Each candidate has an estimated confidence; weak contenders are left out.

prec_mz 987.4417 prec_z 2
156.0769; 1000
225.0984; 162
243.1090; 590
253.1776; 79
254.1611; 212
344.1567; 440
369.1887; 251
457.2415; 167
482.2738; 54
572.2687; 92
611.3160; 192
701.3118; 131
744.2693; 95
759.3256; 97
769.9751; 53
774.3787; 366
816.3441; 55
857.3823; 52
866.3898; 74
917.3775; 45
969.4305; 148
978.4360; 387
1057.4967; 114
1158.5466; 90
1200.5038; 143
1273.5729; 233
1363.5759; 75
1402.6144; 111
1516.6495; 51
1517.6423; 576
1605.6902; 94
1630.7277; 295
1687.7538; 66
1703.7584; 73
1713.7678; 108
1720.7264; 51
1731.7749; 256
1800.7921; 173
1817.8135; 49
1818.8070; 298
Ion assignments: y1 = 156.0769; y2-H2O = 225.0984; y2 = 243.1090; b2 = 254.1611; y3 = 344.1567; b3 = 369.1887; y4 = 457.2415; b4 = 482.2738; y5 = 572.2687; b5 = 611.3160; y6 = 701.3118; b13++ = 759.3256; b6 = 774.3787; y7 = 816.3441; b15-H2O++ = 857.3823; b15++ = 866.3898; b8-NH3 = 969.4305; prec-H2O++ = 978.4360; b9 = 1057.4967; b10 = 1158.5466; y11 = 1200.5038; b11 = 1273.5729; y12 = 1363.5759; b12 = 1402.6144; b13 = 1517.6423; y14 = 1605.6902; b14 = 1630.7277; b15-H2O = 1713.7678; y15 = 1720.7264; b15 = 1731.7749; b16-H2O = 1800.7921; b16 = 1818.8070
Best hit: RPDIQ[Deamidated]YPDATDEDITSH (0.99)
Mods: deamidation on Q5
Elemental formula: C83H124N22O34
Monoisotopic mass: 1972.8650 Da
Precursor mass error: +1.9 ppm
Matched intensity: 93%
Bonds covered: 13 of 16
Protein: Osteopontin (SPP1, P10451)
Protein positions: 176-192
Neutral mass: 1972.869 Da
Order not fixed by the main ion series: R1-P2, P7-A9

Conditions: Sample source (organism): Homo sapiens. Recorded for this sample: material: breast milk. The technique used to fragment the peptides was HCD.